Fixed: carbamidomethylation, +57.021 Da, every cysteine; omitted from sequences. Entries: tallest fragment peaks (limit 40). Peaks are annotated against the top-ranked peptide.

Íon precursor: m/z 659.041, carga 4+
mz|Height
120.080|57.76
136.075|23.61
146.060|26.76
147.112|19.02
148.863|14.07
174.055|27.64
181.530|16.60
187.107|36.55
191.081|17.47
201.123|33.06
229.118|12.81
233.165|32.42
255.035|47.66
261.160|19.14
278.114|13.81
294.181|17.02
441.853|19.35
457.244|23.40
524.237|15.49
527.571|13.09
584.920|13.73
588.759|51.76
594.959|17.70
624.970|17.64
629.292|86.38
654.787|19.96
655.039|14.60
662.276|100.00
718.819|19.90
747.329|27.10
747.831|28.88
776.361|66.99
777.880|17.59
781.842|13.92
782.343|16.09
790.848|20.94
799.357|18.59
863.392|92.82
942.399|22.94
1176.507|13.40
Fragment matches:
* 147.112 = y1 +K
* 294.181 = y2 +F
* 457.244 = y3 +Y
* 629.292 = y5 +GD
* 776.361 = y6 +F
* 863.392 = y7 +S
* 524.237 = b8^2
* 1176.507 = b9 +E
* 588.759 = b9^2
* 662.276 = b10^2 +M[Oxidation]
* 441.853 = b10^3
* 718.819 = b11^2 +L
* 747.329 = b12^2 +G
* 790.848 = b13^2 +S
* 527.571 = b13^3
* 781.842 = b13-18^2
* 187.107 = a2
* 654.787 = p-17^4
* 278.114 = SW[Trp->Kynurenin] internal
* 120.080 = imm. F
* 136.075 = imm. Y
* 655.039 = p-17^4 13C
* 747.831 = b12^2 13C
* 782.343 = b13-18^2 13C
Peptide call: DVYHHTFFEM[Oxidation]LGSW[Trp->Kynurenin]SFGDYFK
Estimated confidence: 90%
Not ruled out: none in contention
PTMs: oxidation on M10 and oxidation to kynurenine on W14
Chemical formula: C125H161N27O35S
Matched intensity: 70%
Source protein: Alanine--tRNA ligase, cytoplasmic (AARS1, P49588)
Location: 91-111
Species: Homo sapiens

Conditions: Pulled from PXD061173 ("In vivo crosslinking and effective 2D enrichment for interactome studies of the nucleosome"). The sample material stems from Homo sapiens. Experimental condition: strain: K562; material: whole cells; treatment: in vivo crosslinking with DSBSO; dose: 2 mM DSBSO; extract: DBCO bead affinity enrichment of crosslinked peptides, size exclusion fractionation; fraction: SEC fraction 10. Peptides were produced with trypsin as the protease. Acquired on Orbitrap Eclipse with HCD.